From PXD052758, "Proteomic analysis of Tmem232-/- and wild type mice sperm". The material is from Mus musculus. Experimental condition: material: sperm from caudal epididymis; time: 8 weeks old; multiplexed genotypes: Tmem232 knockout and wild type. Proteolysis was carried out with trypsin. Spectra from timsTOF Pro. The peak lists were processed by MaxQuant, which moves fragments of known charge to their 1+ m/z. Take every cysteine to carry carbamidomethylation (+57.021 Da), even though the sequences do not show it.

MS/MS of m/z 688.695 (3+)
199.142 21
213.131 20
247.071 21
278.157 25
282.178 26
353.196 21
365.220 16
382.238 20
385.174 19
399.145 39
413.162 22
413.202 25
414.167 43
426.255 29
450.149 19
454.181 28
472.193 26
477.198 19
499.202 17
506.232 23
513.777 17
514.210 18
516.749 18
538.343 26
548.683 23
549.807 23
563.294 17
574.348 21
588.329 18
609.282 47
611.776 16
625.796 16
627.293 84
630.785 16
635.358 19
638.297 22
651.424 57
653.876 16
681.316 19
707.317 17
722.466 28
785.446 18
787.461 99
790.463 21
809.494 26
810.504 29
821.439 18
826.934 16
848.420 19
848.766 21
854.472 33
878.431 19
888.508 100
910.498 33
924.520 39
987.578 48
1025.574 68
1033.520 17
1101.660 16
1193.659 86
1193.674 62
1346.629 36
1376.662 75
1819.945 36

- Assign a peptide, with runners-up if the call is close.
  MLPAEDTLPATDSALILHR, probability 99%

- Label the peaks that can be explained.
  213.131  y3(2+)
282.178  int LPA
413.162  int PAED
514.210  int PAEDT
538.343  y4
588.329  y11-H2O(2+)
627.293  int PAEDTL
651.424  y5
653.876  y12(2+)
722.466  y6
809.494  y7
924.520  y8
1025.574  y9
1193.659  y11
1819.945  y17

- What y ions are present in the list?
  y3, y4, y5, y6, y7, y8, y9, y11, y12 and y17.

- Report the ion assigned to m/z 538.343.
  The peak at m/z 538.343 is y4: the last 4 residues (ILHR), charge 1+.